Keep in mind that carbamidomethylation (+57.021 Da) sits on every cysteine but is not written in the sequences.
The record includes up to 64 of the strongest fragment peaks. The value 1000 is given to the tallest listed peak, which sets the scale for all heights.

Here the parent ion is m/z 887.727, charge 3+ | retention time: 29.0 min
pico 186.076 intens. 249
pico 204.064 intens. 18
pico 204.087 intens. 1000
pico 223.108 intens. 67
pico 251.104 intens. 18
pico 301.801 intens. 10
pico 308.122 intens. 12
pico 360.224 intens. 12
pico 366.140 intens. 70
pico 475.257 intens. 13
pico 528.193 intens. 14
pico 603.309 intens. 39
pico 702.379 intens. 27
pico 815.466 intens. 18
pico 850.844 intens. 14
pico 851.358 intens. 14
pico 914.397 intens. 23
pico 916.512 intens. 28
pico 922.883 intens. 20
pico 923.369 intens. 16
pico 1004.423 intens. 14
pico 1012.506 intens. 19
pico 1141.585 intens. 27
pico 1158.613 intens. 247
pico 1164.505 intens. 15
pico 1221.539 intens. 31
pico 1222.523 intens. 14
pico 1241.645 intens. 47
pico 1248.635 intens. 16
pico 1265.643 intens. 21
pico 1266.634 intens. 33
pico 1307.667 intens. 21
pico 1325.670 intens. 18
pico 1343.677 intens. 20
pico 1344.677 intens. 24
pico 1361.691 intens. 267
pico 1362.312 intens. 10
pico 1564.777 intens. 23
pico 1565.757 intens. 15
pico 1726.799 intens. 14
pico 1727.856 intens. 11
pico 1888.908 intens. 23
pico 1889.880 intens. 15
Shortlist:
  N(HexNAc5Hex3)QTLVQDNVK isolated at M+1, probability 0.90
Calculated monoisotopic mass: 2659.1594 Da | Protein: Aquaporin-1 (Aqp1, Q02013)
Peaks accounted for:
186.076  oxonium HexNAc-H2O
204.087  oxonium HexNAc
360.224  y3
366.140  oxonium HexHexNAc
475.257  y4
528.193  oxonium Hex2HexNAc
603.309  y5
702.379  y6
815.466  y7
916.512  y8
1012.506  b9
1158.613  Y0
1361.691  Y1
1564.777  Y2
1726.799  Y3
1888.908  Y4

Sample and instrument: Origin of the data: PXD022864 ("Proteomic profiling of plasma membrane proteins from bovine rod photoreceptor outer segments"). The study covers Bos taurus and Mus musculus. Sample conditions: material: retina serial section; section number: 3. Digestion: trypsin. Fragment spectra were generated by HCD and measured on Q Exactive HF.